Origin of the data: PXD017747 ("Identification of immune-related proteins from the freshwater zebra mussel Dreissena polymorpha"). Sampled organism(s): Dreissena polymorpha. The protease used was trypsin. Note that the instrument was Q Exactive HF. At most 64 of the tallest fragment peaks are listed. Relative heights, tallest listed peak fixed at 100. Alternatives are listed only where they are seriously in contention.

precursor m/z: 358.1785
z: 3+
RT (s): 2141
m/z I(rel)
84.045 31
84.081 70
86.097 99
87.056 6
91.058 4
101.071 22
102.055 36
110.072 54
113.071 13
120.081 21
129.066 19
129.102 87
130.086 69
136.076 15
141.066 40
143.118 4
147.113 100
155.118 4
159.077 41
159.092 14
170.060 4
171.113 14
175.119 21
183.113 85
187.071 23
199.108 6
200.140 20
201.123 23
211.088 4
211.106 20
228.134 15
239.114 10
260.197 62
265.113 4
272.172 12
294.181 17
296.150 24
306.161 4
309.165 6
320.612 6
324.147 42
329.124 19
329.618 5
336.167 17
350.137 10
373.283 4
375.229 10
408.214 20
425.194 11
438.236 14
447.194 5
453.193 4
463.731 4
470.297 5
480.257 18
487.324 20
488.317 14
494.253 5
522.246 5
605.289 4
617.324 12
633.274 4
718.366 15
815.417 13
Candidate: AGEPTHWFK
Reliability: very high
PTMs: none
Monoisotopic mass: 1071.5138 Da
Explained intensity: 47%
Bond coverage: 7 of 8
Protein: Sulfatase N-terminal domain-containing protein (DPMN_027439, A0A9D4RDG2)
Location: 418-426
Peak annotations:
84.045 immonium E-H2O
84.081 immonium K-NH3
101.071 a_2
102.055 immonium E
110.072 immonium H
120.081 immonium F
129.066 b_2
129.102 y_1-H2O
130.086 y_1-NH3
147.113 y_1
159.092 immonium W
294.181 y_2
309.165 y_4²⁺
336.167 int. PTH
408.214 y_6²⁺
425.194 int. THW
463.731 y_7-H2O²⁺
480.257 y_3
522.246 int. PTHW
617.324 y_4
718.366 y_5
815.417 y_6